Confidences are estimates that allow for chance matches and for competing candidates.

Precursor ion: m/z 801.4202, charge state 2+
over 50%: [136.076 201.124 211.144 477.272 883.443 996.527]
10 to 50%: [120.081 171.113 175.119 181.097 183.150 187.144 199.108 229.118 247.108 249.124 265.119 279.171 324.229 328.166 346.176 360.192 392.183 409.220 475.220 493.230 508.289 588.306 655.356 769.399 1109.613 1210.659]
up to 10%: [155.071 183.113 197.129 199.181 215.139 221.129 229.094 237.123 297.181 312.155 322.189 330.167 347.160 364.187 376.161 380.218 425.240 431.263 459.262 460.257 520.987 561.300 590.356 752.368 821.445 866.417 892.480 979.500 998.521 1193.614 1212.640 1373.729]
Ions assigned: 175.119: y1+ +R | 322.189: y2+ +F | 409.220: y3+ +S | 508.289: y4+ +V | 655.356: y5+ +F | 769.399: y6+ +N | 883.443: y7+ +N | 996.527: y8+ +L | 1109.613: y9+ +L | 1210.659: y10+ +T | 1373.729: y11+ +Y | 229.118: b2+ +DL | 392.183: b3+ +Y | 493.230: b4+ +T | 1193.614: b10+ | 752.368: y6-NH3+ | 866.417: y7-NH3+ | 979.500: y8-NH3+ | 475.220: b4-H2O+ | 588.306: b5-H2O+ | 201.124: a2+ | 364.187: a3+ | 187.144: internal TL-CO | 197.129: internal TL-H2O | 215.139: internal TL | 229.094: internal NN | 237.123: internal YT-CO | 247.108: internal YT-H2O | 265.119: internal YT | 376.161: internal NNF | 120.081: imm(F) | 136.076: imm(Y)
Leading candidate: DLYTLLNNFVSFR (0.99)
PTMs: none
Formula: C75H112N18O21
Error: +0.6 ppm
Share of listed intensity explained: 65%

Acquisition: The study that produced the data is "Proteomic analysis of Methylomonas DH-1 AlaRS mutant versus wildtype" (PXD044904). The biological source of the sample is Methylomonas sp. Sample conditions: strain: DH-1; material: cells; medium: nitrate mineral salts medium with 20% methane. The digesting enzyme was trypsin. Precursors were fragmented using HCD; instrument: Q Exactive Plus.